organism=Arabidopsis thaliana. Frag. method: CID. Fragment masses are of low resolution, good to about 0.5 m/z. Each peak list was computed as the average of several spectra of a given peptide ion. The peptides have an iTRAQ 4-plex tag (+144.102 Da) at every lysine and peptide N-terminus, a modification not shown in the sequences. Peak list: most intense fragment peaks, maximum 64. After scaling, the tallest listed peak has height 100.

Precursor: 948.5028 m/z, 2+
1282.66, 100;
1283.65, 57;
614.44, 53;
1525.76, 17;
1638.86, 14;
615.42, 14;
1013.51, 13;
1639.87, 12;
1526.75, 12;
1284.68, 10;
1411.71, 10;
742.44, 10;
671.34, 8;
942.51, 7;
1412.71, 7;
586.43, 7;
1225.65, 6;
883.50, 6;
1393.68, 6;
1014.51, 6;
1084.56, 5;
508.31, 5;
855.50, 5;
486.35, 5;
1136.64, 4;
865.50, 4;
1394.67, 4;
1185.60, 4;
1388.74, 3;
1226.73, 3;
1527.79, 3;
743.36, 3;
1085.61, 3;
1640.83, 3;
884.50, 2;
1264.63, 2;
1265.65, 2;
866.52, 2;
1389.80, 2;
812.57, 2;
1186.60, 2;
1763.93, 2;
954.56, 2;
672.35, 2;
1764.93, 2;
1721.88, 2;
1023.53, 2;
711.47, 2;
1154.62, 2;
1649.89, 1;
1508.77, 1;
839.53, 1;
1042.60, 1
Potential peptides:
#1 IINEPTAASLAYGFER, 0.99
Modified residues: only the fixed ones
Bonds covered: 12 of 15
Protein: Heat shock 70 kDa protein 7, chloroplastic (HSP70-7, Q9LTX9)
Order not fixed by the main ion series: S9-L10, G13-E15
Peak assignments: {"508.31": "y4", "586.43": "a4", "614.44": "b4", "615.42": "b4 isotope", "671.34": "y5", "672.35": "y5 isotope", "711.47": "b5", "742.44": "y6", "743.36": "y6 isotope", "812.57": "b6", "865.50": "b7-H2O", "883.50": "b7", "884.50": "b7 isotope", "942.51": "y8", "954.56": "b8", "1013.51": "y9", "1014.51": "y9 isotope", "1023.53": "b9-H2O", "1084.56": "y10", "1085.61": "y10 isotope", "1136.64": "b10-H2O", "1154.62": "b10", "1185.60": "y11", "1186.60": "y11 isotope", "1225.65": "b11", "1226.73": "b11 isotope", "1264.63": "y12-H2O", "1282.66": "y12", "1283.65": "y12 isotope", "1388.74": "b12", "1389.80": "b12 isotope", "1393.68": "y13-H2O", "1411.71": "y13", "1412.71": "y13 isotope", "1508.77": "y14-NH3", "1525.76": "y14", "1526.75": "y14 isotope", "1638.86": "y15", "1639.87": "y15 isotope", "1721.88": "b15"}